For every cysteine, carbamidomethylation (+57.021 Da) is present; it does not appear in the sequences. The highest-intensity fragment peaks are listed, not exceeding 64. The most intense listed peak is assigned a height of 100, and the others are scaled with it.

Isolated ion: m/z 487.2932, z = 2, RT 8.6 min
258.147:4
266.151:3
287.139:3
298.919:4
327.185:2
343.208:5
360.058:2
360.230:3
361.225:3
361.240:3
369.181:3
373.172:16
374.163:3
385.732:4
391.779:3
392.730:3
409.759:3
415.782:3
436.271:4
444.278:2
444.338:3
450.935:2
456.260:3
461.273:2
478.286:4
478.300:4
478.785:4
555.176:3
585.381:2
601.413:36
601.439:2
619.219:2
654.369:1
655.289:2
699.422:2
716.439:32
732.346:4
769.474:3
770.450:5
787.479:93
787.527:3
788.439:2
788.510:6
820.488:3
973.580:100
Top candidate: SVADLKGKR (0.99)
PTMs: none; Theoretical neutral mass: 972.5716 Da; Error: +0.2 ppm; Cleavages seen: 4 of 8; Organism: Brucella abortus; Measured neutral mass: 972.572 Da; Stretches of unproven order: S1-V2, L5-K6, G7-R9
Assignments: 360.230 [y3] | 601.413 [y5] | 716.439 [y6] | 787.479 [y7] | 258.147 [b3] | 373.172 [b4] | 343.208 [y3-NH3] | 699.422 [y6-NH3] | 769.474 [y7-H2O] | 770.450 [y7-NH3] | 385.732 [y7-NH3++] | 327.185 [b7-H2O++] | 478.286 [p-H2O++] | 478.785 [p-NH3++] | 973.580 [p]

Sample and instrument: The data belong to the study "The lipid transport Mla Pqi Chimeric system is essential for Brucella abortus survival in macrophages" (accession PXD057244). The biological source of the sample is Brucella abortus. Sample conditions: material: cell lysate; extract: Strep-tag affinity pull-down of MpcA (MagStrep XT beads). The peptides come from proteins digested with trypsin. Data were collected on timsTOF Pro.